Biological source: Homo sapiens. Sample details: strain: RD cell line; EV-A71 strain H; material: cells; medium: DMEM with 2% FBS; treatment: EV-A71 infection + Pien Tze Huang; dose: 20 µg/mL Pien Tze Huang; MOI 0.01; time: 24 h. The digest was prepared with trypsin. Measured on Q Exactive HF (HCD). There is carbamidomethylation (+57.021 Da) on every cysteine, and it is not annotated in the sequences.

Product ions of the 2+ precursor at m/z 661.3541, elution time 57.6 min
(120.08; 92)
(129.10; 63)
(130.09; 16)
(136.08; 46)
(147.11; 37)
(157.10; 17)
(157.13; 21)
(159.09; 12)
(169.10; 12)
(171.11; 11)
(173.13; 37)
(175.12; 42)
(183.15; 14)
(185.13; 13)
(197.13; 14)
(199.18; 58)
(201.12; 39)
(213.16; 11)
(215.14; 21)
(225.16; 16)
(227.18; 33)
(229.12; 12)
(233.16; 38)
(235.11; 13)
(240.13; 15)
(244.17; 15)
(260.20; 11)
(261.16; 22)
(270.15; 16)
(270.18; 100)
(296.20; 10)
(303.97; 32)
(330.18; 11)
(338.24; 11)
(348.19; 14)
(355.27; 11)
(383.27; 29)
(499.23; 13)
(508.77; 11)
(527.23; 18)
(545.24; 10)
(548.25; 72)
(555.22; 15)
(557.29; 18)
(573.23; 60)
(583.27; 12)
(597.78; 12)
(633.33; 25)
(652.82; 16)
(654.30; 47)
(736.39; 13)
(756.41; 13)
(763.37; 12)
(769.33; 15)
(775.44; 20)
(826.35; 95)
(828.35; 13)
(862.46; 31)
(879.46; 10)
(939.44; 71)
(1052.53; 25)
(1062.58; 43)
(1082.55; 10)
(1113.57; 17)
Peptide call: GVLLLGDAYNMR
Conf.: almost certain, 99%
Alternative assignments: none found
PTMs: none; Elemental formula: C58H96N16O17S; Precursor error: +5.8 ppm; Share of listed intensity explained: 34%; Backbone bonds with an ion: 8 of 11; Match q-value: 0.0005; Protein match: Squalene monooxygenase (SQLE, Q14534); Residues: 402-413; Order taken from the database: G1-V2, Y9-M11
Fragment matches:
mz,ion
129.10,a2
136.08,immonium Y
157.10,b2
175.12,y1
270.18,b3
355.27,a4
383.27,b4
583.27,y4
654.30,y5
769.33,y6
826.35,y7
939.44,y8
1052.53,y9